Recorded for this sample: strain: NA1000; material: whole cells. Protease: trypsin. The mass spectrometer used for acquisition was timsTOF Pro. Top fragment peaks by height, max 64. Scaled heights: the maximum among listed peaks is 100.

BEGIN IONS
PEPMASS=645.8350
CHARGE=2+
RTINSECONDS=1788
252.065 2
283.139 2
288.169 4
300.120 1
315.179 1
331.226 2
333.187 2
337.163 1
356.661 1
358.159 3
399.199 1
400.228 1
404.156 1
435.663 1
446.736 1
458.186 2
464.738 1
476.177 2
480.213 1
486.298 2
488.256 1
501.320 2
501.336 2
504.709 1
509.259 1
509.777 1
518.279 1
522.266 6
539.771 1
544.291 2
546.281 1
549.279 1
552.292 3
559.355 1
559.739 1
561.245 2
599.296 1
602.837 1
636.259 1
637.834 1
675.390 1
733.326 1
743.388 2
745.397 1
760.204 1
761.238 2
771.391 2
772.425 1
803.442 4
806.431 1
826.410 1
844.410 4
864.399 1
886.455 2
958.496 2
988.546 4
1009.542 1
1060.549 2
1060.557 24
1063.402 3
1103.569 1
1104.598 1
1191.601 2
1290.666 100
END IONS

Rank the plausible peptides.
VMPAFEDAVRR (99%)

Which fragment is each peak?
y2 +RR 331.226 | y4 +AV 501.320 | y6 +ED 745.397 | y7++ +F 446.736 | y9 +PA 1060.557 | y10 +M 1191.601 | b4 399.199 | b5 +F 546.281 | y9-NH3++ 522.266 | a5 518.279 | prec 1290.666

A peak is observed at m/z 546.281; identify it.
That peak, m/z 546.281, is b5: the first 5 residues (VMPAF), charge 1+.

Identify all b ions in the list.
b4 and b5.

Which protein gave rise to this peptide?
Lipid-A-disaccharide synthase (lpxB, A0A0H3C7X4), residues 213 to 223.